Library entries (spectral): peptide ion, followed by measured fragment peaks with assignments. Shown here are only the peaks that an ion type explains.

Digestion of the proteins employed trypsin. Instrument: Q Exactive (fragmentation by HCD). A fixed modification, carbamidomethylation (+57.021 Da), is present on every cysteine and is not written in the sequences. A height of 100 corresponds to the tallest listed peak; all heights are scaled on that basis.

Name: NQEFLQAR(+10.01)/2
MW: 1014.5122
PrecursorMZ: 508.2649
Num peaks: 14
101.072 18 Imm-Q
102.056 33 Imm-E
120.081 100 Imm-F
185.128 42 y1
226.083 27 b2-NH3
243.109 22 b2
256.165 13 y2
372.152 7 b3
384.223 25 y3
442.237 7 y7-H2O++
497.305 18 y4
644.378 45 y5
755.403 4 y6-H2O
773.418 51 y6
Match probability: 99%

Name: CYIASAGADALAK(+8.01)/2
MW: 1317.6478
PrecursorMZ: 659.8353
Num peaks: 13
133.043 20 a1
136.076 40 Imm-Y
137.117 52 y1-H2O
155.127 33 y1
200.103 6 int. AGA
216.099 5 int. SAG
226.165 17 y2
296.107 100 a2
324.102 56 b2
410.288 6 y4
437.186 19 b3
882.482 35 y10
995.566 8 y11
Match probability: 99%